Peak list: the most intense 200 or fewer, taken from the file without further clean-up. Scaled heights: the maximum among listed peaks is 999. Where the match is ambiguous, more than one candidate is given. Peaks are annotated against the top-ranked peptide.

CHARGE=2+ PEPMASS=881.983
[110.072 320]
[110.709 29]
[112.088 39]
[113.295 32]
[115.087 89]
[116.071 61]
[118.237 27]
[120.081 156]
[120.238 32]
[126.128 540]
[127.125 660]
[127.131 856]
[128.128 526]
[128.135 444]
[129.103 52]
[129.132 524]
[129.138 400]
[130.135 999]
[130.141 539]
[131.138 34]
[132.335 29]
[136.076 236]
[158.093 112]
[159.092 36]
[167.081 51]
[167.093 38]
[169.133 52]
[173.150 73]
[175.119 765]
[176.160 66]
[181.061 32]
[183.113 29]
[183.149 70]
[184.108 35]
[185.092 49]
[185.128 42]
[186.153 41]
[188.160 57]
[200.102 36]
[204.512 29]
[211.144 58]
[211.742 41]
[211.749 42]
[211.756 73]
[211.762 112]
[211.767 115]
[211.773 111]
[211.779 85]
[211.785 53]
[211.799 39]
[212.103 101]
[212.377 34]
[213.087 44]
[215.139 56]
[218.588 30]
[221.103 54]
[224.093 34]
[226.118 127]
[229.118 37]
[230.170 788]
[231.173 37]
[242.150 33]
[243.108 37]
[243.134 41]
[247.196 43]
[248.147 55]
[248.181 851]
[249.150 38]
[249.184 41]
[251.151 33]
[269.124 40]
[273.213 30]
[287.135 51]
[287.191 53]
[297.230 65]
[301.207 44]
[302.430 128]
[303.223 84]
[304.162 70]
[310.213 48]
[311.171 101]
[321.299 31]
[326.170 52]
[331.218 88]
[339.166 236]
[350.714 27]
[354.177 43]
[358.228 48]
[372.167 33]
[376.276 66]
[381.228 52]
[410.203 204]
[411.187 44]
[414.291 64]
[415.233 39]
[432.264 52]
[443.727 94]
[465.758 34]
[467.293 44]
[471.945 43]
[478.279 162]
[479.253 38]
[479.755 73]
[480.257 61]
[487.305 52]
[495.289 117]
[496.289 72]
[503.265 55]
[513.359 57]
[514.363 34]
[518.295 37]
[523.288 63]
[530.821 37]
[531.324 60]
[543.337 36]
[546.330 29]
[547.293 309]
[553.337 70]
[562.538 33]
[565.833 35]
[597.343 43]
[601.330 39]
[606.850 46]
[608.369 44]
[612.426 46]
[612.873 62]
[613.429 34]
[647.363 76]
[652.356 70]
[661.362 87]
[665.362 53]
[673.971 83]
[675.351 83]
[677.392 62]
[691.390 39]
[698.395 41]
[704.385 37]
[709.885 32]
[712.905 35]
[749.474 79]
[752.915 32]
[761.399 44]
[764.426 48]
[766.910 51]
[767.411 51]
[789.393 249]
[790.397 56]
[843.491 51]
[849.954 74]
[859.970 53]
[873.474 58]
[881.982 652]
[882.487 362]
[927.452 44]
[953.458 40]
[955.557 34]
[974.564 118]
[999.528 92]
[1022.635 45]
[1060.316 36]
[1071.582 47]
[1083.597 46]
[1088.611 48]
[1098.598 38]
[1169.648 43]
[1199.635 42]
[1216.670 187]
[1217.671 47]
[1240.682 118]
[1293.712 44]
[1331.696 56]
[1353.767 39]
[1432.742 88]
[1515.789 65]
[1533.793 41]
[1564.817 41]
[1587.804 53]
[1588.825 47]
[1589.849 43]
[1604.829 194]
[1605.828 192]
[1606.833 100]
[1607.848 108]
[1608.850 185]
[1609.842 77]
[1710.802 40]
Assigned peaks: y1+ at 175.119, y2+ at 304.162, y4+ at 518.295, y5+ at 665.362, y6+ at 764.426, y8+ at 974.564, y9+ at 1088.611, y10+ at 1216.670, y11+ at 1331.696, y12+ at 1432.742, b1+ at 331.218, b2+ at 432.264, b3+ at 547.293, b4+ at 675.351, b5+ at 789.393, b7+ at 999.528, b8+ at 1098.598, y1-NH3+ at 158.093, y2-NH3+ at 287.135, y9-NH3+ at 1071.582, y10-NH3+ at 1199.635, a1+ at 303.223, a5+ at 761.399, prec-NH3++ at 873.474, prec++ at 881.982, internal-PLV at 310.213, imm R-NH3 at 112.088, imm F at 120.081, cleaved tag at 230.170, reporter ion at 126.128, reporter ion at 127.125, reporter ion at 127.131, reporter ion at 128.128, reporter ion at 128.135, reporter ion at 129.132, reporter ion at 129.138, reporter ion at 130.135, reporter ion at 130.141, reporter ion at 131.138, cleaved tag iso1 at 231.173, b5+ iso1 at 790.397, prec++ iso1 at 882.487, y10+ iso1 at 1217.671
Possible identities:
  [+229.1629]-TTDQNPLVFTLER | 99%
Mods: a TMT 6/10/11-plex tag on the N-terminus; Calculated mass: 1761.9464 Da; Matched intensity: 52%; Backbone bonds with an ion: 10 of 12; Measured neutral mass: 1761.951 Da

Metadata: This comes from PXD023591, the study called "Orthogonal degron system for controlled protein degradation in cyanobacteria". Sampled organism(s): Synechococcus elongatus PCC 7942 = FACHB-805. The sample: strain: PCC 7942; method: TMT labelling, nanoLC-MS/MS Q Exactive HF-X, HCD DDA; mixed conditions: uninduced, 2 h induced, 4 h induced degron system (3 replicates each). The proteins underwent trypsin digestion.